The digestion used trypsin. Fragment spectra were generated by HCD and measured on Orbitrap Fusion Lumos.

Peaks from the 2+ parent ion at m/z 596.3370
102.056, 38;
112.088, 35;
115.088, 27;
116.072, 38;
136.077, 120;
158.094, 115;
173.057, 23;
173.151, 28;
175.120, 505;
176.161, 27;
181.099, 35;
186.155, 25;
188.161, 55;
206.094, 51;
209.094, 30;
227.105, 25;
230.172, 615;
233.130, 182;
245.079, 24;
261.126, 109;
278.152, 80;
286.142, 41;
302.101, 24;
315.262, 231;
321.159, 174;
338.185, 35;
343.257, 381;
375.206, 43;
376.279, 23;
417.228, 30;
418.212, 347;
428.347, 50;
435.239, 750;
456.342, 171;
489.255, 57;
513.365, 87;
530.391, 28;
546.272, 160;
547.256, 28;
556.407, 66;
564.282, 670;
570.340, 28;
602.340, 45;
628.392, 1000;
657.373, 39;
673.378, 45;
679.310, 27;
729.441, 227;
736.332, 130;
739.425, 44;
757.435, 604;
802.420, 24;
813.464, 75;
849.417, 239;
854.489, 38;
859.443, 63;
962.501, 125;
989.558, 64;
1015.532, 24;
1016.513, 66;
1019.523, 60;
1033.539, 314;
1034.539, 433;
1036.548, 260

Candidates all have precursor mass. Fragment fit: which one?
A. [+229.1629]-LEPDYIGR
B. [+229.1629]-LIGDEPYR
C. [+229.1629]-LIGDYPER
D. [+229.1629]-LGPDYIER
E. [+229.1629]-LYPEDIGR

[+229.1629]-LIGDEPYR, option B.

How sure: very high
Annotation: immonium E (102.056), immonium R-NH3 (112.088), immonium Y (136.077), y1-NH3 (158.094), GD internal (173.057), y1 (175.120), EP-H2O internal (209.094), EP internal (227.105), tag ion (230.172), PY-CO internal (233.130), DE internal (245.079), PY internal (261.126), IGD internal (286.142), GDE internal (302.101), a1 (315.262), y2-NH3 (321.159), y2 (338.185), b1 (343.257), y3-H2O (417.228), y3-NH3 (418.212), a2 (428.347), y3 (435.239), b2 (456.342), b3 (513.365), y4-H2O (546.272), y4-NH3 (547.256), y4 (564.282), b4 (628.392), y5 (679.310), a5 (729.441), y6 (736.332), b5-H2O (739.425), b5 (757.435), y7 (849.417), b6 (854.489)